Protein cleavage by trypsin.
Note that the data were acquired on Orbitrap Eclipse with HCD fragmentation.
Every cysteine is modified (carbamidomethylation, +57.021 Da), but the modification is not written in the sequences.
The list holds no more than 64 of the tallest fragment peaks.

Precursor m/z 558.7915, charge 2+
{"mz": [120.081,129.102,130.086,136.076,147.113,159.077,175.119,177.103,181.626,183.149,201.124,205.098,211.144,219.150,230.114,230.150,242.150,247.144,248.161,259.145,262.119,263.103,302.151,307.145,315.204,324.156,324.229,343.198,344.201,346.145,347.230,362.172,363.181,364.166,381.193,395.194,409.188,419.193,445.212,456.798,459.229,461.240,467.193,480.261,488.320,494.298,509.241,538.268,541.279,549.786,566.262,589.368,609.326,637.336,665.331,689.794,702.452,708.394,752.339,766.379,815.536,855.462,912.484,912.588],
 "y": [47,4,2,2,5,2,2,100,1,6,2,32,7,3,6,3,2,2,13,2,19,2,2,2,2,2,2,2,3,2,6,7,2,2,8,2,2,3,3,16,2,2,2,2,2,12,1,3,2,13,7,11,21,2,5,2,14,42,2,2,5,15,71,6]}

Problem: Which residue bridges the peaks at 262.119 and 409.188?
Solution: Observed 147.069, residue mass 147.068, matched to phenylalanine (F).

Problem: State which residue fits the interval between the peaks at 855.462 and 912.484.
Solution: With a residue mass of 57.021, glycine (G) matches the gap of 57.022.

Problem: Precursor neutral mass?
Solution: That works out to 1115.568 Da: (m/z − 1.00728) × 2.

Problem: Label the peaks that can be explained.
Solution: {"147.113": "y1 +K", "248.161": "y2 +T", "347.230": "y3 +V", "494.298": "y4 +F", "609.326": "y5 +D", "708.394": "y6 +V", "855.462": "y7 +F", "912.484": "y8 +G", "205.098": "b2 +GF", "262.119": "b3 +G", "409.188": "b4 +F", "129.102": "y1-H2O", "130.086": "y1-NH3", "230.150": "y2-H2O", "752.339": "b7-H2O", "177.103": "a2", "381.193": "a4", "549.786": "p-H2O(2+)", "201.124": "int. VT", "219.150": "int. FV-CO", "247.144": "int. FV", "263.103": "int. DF", "362.172": "int. FVD", "419.193": "int. GFVD", "461.240": "int. VDFV", "509.241": "int. FVDF", "120.081": "Imm-F"}

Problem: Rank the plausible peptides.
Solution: GFGFVDFVTK
Match probability: 0.99
Other possibilities: nothing close

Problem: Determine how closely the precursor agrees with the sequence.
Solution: Calculated m/z: 558.7898; error: +3.0 ppm.

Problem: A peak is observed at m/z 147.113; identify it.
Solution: The ion at m/z 147.113 is y1, corresponding to the last residue (K), charge 1+.

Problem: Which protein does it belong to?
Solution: Probable RNA-binding protein 19 (Rbm19, G3GU41), residues 868 to 877 (not unique: other genes encoding it, 1).